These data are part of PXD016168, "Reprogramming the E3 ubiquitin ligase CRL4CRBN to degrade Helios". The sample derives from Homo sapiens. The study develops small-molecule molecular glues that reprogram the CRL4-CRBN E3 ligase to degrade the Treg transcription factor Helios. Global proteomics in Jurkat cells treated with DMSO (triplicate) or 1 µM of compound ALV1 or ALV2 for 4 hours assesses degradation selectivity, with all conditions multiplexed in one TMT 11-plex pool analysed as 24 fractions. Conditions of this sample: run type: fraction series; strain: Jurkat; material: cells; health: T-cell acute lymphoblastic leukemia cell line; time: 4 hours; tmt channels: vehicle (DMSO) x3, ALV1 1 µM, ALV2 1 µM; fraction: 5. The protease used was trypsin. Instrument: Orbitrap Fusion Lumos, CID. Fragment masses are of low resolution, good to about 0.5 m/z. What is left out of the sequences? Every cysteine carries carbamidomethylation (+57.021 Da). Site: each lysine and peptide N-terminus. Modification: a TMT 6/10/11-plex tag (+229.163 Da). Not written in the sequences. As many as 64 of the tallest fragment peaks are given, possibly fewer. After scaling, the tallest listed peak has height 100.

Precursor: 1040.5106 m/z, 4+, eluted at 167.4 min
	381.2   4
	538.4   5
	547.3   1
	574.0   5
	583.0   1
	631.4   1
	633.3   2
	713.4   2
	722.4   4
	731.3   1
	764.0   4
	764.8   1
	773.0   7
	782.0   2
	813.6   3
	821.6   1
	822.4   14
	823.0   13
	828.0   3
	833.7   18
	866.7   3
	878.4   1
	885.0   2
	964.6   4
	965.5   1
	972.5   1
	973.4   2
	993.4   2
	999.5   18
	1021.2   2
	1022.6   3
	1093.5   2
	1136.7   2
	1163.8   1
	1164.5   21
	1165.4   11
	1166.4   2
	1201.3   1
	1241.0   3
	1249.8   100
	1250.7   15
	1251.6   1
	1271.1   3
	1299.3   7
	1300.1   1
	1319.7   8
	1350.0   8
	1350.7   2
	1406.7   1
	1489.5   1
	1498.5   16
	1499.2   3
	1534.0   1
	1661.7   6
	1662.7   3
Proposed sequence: ANESCSNTAPSLTVPECAICLQTCVHPVSLPCK (99%)
Formula: C168[13C]8H290N46[15N]2O57S5
Precursor error: +1.2 ppm
Explained intensity: 63%
Cleavages seen: 8 of 32
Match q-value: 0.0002
Protein's organism: Homo sapiens
Precursor neutral mass: 4158.013 Da
Residues the ladder does not order: A1-A9, P10-L12, P15-A18, I19-Q22, C24-L30, P31-K33
Ions assigned:
1249.8: y19++
1164.5: b9
999.5: y24+++
833.7: y5 or y19+++
1498.5: y24++
1165.4: b9 isotope
1350.0: y21++
1299.3: y20++
1661.7: b14
764.0: y11++
1662.7: b14 isotope
866.7: y20+++
633.3: y3
1021.2: y15++
713.4: y10++